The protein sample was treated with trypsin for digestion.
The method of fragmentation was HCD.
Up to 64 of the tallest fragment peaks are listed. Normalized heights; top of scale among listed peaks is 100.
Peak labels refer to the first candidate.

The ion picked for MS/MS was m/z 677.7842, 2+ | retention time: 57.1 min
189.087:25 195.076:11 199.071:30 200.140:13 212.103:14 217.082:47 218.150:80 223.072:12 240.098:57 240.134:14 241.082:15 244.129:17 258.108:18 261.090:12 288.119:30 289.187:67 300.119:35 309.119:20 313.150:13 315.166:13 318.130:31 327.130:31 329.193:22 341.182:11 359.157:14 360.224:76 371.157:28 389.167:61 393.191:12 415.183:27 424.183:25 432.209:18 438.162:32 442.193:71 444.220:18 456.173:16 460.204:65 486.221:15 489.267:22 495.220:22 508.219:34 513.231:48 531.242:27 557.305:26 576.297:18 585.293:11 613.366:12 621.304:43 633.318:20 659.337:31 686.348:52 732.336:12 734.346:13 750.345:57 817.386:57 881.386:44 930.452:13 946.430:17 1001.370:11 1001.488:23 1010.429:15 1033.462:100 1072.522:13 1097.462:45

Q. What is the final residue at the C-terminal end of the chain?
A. Arginine (R)

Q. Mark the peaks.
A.
- y3 +M(+15.99)AR, 393.191
- y4 +D, 508.219
- y5 +I, 621.304
- y6 +E, 750.345
- y7 +M, 881.386
- y8 +E, 1010.429
- y9 +S, 1097.462
- b2 +EQ, 258.108
- y3-CH4SO, 329.193
- y4-CH4SO, 444.220
- y5-CH4SO, 557.305
- y6-CH4SO, 686.348
- y6-H2O, 732.336
- y7-CH4SO, 817.386
- y8-CH4SO, 946.430
- y9-CH4SO, 1033.462
- b2-H2O, 240.098
- b2-NH3, 241.082
- b3-H2O, 327.130
- b4-H2O, 456.173

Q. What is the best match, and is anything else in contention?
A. EQSEMEIDM(+15.99)AR, 0.99

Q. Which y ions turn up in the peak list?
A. y3, y4, y5, y6, y7, y8 and y9.

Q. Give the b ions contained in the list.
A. b2.

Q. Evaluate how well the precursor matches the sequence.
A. Using the theoretical m/z of 677.7843, one obtains an error of -0.2 ppm.

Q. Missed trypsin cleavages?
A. No, none.